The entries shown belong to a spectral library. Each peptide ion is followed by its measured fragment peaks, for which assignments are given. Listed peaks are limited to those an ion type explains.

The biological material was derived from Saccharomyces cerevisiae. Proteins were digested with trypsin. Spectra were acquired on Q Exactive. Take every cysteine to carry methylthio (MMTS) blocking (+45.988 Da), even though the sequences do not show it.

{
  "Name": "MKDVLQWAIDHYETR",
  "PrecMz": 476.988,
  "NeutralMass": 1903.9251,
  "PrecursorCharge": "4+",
  "ions": [[136.075, 38, "imm(Y)"], [159.091, 100, "imm(W)"], [175.118, 77, "y1"], [179.081, 24, "b3-18^2+"], [276.165, 91, "y2"], [474.234, 33, "b4"], [502.744, 40, "y8^2+"], [568.270, 34, "y4"], [705.332, 86, "y5"], [820.360, 75, "y6"]]
}
Certainty: 0.99

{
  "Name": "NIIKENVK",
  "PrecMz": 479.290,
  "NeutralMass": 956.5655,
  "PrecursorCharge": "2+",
  "ions": [[72.081, 10, "imm(V)"], [84.045, 6, "imm(E-18)"], [84.081, 27, "imm(K-17)"], [86.097, 66, "imm(L/I)"], [87.056, 5, "a1"], [102.055, 3, "imm(E)"], [129.102, 28, "y1-18"], [130.086, 12, "y1-17"], [147.113, 22, "y1"], [200.139, 100, "a2"], [228.133, 30, "b2"], [242.186, 2, "int IK"], [246.179, 2, "y2"], [258.143, 2, "int KE"], [341.218, 3, "b3"], [360.224, 6, "y3"], [365.726, 7, "y6^2+"], [422.269, 2, "y7^2+"], [470.772, 5, "precursor-17^2+"], [471.258, 7, "y4-18"], [485.270, 2, "int IKEN"], [489.267, 15, "y4"], [617.359, 28, "y5"], [713.411, 2, "y6-17"], [730.443, 54, "y6"]]
}
Certainty: 0.99

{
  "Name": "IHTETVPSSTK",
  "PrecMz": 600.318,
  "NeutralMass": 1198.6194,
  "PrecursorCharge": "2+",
  "ions": [[84.081, 56, "imm(K-17)"], [86.097, 29, "imm(L/I)"], [110.071, 47, "imm(H)"], [129.102, 36, "y1-18"], [147.112, 9, "y1"], [223.154, 11, "a2"], [251.149, 100, "b2"], [335.187, 9, "y3"], [519.277, 73, "y5"], [534.769, 16, "y10-18^2+"], [543.770, 9, "y10^2+"], [591.308, 11, "precursor-18^2+"], [949.475, 91, "y9"]]
}
Certainty: 0.99